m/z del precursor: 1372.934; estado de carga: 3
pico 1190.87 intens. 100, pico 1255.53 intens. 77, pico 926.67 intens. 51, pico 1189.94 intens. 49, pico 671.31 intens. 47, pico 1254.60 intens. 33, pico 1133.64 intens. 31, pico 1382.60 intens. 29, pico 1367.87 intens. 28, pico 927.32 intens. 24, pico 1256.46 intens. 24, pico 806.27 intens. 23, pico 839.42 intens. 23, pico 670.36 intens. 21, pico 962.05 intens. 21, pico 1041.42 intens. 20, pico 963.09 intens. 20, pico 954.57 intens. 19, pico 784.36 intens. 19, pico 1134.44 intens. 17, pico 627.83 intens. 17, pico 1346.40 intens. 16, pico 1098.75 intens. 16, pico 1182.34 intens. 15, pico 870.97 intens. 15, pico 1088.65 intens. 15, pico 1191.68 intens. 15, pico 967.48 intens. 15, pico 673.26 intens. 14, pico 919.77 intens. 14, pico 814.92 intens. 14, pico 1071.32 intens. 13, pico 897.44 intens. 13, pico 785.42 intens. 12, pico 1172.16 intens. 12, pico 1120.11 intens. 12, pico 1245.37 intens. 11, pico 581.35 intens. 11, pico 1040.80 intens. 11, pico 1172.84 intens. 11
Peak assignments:
ion	m/z
y16++	926.67
y22++	1189.94
y5	671.31
y10	1254.60
b22++	1133.64
b6	670.36
y17++	962.05
b18++	954.57
y6	784.36
y10++	627.83
b23++	1182.34
b9	967.48
y7	897.44
b20++	1040.80
Suggested sequence: KEPDAEPAEGEEEEAQPAATDAPNGDLTPEMILSM(+15.99)M(+15.99)DR
ID confidence: 0.90
Competing matches: n/a
Modifications: oxidation on M35 and oxidation on M36; Formula: C168H266N44O70S3; Monoisotopic mass: 4115.7770 Da; Explained intensity: 38%; Cleavages seen: 12 of 37; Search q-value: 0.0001

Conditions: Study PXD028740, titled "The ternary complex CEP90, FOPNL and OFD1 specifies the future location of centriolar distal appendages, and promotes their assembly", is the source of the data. The sample material stems from Homo sapiens. Experimental condition: strain: HEK293 Flp-In T-REx; material: centrosome-nucleus complexes; extract: streptavidin pull-down (BioID). The proteins were cleaved with trypsin. The measurements used Orbitrap Fusion as the mass spectrometer and CID for fragmentation. The fragment scans are low resolution (about ±0.5 m/z).